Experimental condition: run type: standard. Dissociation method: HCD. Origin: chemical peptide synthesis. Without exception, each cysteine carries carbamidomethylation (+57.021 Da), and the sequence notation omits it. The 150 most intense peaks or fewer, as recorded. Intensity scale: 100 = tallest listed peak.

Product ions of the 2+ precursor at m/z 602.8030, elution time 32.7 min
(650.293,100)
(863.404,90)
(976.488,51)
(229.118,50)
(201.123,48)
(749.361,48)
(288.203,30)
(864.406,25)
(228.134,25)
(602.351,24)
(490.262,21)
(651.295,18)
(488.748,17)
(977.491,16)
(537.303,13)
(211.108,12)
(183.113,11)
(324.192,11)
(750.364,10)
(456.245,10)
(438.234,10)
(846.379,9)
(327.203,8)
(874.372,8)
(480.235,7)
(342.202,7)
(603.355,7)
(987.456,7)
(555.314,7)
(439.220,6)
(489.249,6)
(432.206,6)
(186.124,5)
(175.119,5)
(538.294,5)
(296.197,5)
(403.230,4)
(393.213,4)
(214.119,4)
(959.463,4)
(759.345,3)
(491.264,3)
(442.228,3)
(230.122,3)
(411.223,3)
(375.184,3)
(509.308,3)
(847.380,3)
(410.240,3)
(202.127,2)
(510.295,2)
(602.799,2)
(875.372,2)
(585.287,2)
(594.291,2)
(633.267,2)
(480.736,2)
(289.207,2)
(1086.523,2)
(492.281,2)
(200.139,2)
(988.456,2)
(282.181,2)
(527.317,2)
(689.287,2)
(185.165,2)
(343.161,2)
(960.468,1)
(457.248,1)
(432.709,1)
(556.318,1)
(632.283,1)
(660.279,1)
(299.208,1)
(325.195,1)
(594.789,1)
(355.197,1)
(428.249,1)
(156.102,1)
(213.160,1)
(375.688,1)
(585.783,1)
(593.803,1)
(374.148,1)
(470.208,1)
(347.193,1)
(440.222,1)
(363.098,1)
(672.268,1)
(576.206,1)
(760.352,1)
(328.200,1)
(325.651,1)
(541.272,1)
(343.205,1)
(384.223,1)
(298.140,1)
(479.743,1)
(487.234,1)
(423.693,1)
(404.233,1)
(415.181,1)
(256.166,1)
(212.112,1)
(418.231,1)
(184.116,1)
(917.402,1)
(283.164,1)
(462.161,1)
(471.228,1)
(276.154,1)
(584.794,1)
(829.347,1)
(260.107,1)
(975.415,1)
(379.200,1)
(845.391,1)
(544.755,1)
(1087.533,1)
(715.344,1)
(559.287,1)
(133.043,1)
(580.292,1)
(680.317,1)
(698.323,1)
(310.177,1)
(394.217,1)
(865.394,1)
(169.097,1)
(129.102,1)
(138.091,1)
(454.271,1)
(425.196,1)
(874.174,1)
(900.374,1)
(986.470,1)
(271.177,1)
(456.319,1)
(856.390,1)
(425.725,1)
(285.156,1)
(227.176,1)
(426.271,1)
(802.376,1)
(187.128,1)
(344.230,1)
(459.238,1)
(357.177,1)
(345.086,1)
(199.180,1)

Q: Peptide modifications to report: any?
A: No, nothing to report.

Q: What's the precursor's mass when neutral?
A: Take the m/z, subtract 1.00728, multiply what remains by 2, and you get 1203.591 Da.

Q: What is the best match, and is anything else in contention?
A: EVINVCSDLR, 99%

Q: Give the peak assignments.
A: 175.119 y1, 288.203 y2, 403.230 y3, 490.262 y4, 650.293 y5, 325.651 y5++, 749.361 y6, 375.184 y6++, 863.404 y7, 432.206 y7++, 976.488 y8, 488.748 y8++, 229.118 b2, 342.202 b3, 456.245 b4, 555.314 b5, 715.344 b6, 802.376 b7, 917.402 b8, 271.177 y2-NH3, 632.283 y5-H2O, 633.267 y5-NH3, 845.391 y7-H2O, 846.379 y7-NH3, 423.693 y7-NH3++, 959.463 y8-NH3, 479.743 y8-H2O++, 480.235 y8-NH3++, 211.108 b2-H2O, 324.192 b3-H2O, 438.234 b4-H2O, 439.220 b4-NH3, 537.303 b5-H2O, 698.323 b6-NH3, 900.374 b8-NH3, 201.123 a2, 428.249 a4, 527.317 a5, 593.803 precursor-H2O++, 594.291 precursor-NH3++, 602.799 precursor++, 185.165 int. VI-CO, 186.124 int. NV-CO, 200.139 int. IN-CO, 213.160 int. VI, 214.119 int. NV, 228.134 int. IN, 260.107 int. VC, 327.203 int. VIN, 345.086 int. CSD-H2O, 363.098 int. CSD, 374.148 int. NVC, 426.271 int. VINV, 487.234 int. INVC, 133.043 C(cam) immonium, 187.128 int. NV-CO isotope, 202.127 a2 isotope, 212.112 b2-H2O isotope, 230.122 b2 isotope, 289.207 y2 isotope, 325.195 b3-H2O isotope, 343.205 b3 isotope, 375.688 y6++ isotope, 404.233 y3 isotope, 432.709 y7++ isotope, 440.222 b4-NH3 isotope, 457.248 b4 isotope, 480.736 y8-NH3++ isotope, 489.249 y8++ isotope, 491.264 y4 isotope, 556.318 b5 isotope, 594.789 precursor-NH3++ isotope, 651.295 y5 isotope, 750.364 y6 isotope, 847.380 y7-NH3 isotope, 864.406 y7 isotope, 960.468 y8-NH3 isotope, 977.491 y8 isotope

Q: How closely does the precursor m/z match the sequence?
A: Expected m/z 602.8032; deviation -0.3 ppm.